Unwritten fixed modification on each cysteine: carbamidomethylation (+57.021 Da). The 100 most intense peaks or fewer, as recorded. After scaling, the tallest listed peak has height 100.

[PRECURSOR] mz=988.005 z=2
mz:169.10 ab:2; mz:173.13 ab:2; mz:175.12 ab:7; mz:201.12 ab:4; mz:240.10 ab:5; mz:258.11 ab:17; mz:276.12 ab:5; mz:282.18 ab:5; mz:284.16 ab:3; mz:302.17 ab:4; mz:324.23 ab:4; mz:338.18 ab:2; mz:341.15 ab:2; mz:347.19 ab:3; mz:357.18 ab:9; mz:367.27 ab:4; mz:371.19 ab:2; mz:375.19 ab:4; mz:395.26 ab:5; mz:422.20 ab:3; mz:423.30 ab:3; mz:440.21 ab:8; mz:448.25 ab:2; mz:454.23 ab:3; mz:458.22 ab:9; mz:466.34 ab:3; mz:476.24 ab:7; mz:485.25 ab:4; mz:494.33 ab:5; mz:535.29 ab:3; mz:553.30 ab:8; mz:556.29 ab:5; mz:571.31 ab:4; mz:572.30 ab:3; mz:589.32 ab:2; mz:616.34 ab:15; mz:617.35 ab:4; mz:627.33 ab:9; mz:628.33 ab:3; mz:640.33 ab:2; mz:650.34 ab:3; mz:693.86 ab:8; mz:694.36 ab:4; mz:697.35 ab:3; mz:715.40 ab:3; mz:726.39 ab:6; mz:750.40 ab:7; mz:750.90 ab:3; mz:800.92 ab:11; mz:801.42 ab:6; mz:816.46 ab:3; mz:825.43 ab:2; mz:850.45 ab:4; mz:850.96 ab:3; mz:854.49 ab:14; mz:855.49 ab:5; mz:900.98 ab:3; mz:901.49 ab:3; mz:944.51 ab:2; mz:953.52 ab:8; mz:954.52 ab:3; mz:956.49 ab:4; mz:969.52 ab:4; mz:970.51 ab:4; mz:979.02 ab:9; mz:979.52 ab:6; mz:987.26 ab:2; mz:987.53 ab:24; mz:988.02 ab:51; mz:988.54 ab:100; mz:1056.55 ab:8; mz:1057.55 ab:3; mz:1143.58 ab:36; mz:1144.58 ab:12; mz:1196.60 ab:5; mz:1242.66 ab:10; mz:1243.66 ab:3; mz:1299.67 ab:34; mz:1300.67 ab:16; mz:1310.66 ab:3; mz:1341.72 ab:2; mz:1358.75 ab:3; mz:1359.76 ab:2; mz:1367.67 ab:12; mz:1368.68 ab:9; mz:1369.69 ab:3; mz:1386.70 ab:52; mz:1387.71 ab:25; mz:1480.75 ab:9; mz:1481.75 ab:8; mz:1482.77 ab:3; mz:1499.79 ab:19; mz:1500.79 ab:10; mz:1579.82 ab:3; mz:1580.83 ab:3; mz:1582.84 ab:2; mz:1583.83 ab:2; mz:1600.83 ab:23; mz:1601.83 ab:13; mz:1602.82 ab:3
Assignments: 175.12 -> y(1)+ | 338.18 -> y(2)+ | 485.25 -> y(3)+ | 556.29 -> y(4)+ | 627.33 -> y(5)+ | 726.39 -> y(6)+ | 854.49 -> y(7)+ | 969.52 -> y(8)+ | 1056.55 -> y(9)+ | 1143.58 -> y(10)+ | 572.30 -> y(10)++ | 1242.66 -> y(11)+ | 1299.67 -> y(12)+ | 650.34 -> y(12)++ | 1386.70 -> y(13)+ | 693.86 -> y(13)++ | 1499.79 -> y(14)+ | 750.40 -> y(14)++ | 1600.83 -> y(15)+ | 800.92 -> y(15)++ | 850.45 -> y(16)++ | 900.98 -> y(17)++ | 276.12 -> b(3)+ | 375.19 -> b(4)+ | 476.24 -> b(5)+ | 589.32 -> b(6)+ | 258.11 -> b(3)-H2O+ | 357.18 -> b(4)-H2O+ | 458.22 -> b(5)-H2O+ | 571.31 -> b(6)-H2O+ | 347.19 -> a(4)+ | 988.02 -> prec++ | 173.13 -> internal TV-CO | 201.12 -> internal TV | 284.16 -> internal TVT-H2O | 302.17 -> internal TVT | 628.33 -> y(5)+ isotope | 694.36 -> y(13)++ isotope | 750.90 -> y(14)++ isotope | 801.42 -> y(15)++ isotope | 850.96 -> y(16)++ isotope | 855.49 -> y(7)+ isotope | 901.49 -> y(17)++ isotope | 1057.55 -> y(9)+ isotope | 1144.58 -> y(10)+ isotope | 1243.66 -> y(11)+ isotope | 1300.67 -> y(12)+ isotope | 1387.71 -> y(13)+ isotope | 1500.79 -> y(14)+ isotope | 1601.83 -> y(15)+ isotope | 1602.82 -> y(15)+ 2nd isotope
Sequence: SSTVTLSGVSSDKVAAFYR, probability 90%
Elemental formula: C86H139N23O30; Matched intensity: 60%; Bonds covered: 17 of 18; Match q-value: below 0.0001

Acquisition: Organism(s): Frankia alni ACN14a. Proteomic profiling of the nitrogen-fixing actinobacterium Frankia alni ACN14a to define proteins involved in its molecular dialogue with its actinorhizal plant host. Sample conditions: strain: ACN14a. Digest: trypsin. Acquired on Q Exactive.